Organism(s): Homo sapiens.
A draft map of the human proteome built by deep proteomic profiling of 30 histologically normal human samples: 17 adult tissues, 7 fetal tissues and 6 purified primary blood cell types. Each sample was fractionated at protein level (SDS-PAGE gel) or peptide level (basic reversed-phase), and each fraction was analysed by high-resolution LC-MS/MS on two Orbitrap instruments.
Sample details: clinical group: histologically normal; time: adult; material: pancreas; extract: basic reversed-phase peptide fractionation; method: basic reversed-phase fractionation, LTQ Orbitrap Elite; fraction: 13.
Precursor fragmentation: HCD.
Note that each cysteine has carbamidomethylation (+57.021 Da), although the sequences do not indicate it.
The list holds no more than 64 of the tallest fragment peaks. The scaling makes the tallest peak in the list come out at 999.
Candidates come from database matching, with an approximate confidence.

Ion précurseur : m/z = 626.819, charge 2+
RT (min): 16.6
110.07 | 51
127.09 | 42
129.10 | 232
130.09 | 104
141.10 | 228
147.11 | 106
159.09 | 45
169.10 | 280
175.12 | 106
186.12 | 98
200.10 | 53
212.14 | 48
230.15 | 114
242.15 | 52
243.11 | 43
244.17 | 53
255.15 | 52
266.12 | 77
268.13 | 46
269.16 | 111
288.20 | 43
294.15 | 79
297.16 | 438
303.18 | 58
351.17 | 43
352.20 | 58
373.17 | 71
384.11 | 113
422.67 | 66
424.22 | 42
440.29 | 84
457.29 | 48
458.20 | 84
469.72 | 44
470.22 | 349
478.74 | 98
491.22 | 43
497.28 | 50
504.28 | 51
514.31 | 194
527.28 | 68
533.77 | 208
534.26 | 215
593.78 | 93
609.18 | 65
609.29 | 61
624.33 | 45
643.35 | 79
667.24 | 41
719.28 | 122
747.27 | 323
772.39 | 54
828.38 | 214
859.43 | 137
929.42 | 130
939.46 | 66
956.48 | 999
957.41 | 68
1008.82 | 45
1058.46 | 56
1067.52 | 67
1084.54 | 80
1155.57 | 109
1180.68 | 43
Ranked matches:
* PAQPSEEGPGRK | 99%
Modified residues: none | Molecular formula: C52H85N17O19 | Share of listed intensity explained: 54% | Cleavages seen: 9 of 11 | Protein match: Eukaryotic translation initiation factor 4B (EIF4B, P23588) | Protein positions: 514-525 | Organism: Homo sapiens
Fragment assignments: y1 at 147.11 | y4 at 457.29 | y5 at 514.31 | y6 at 643.35 | y7 at 772.39 | y8 at 859.43 | y9 at 956.48 | y9^2 at 478.74 | y10 at 1084.54 | y11 at 1155.57 | b2 at 169.10 | b3 at 297.16 | y1-18 at 129.10 | y1-17 at 130.09 | y5-17 at 497.28 | y9-17 at 939.46 | y10-17 at 1067.52 | y10-18^2 at 533.77 | y10-17^2 at 534.26 | a2 at 141.10 | a3 at 269.16 | internal AQ at 200.10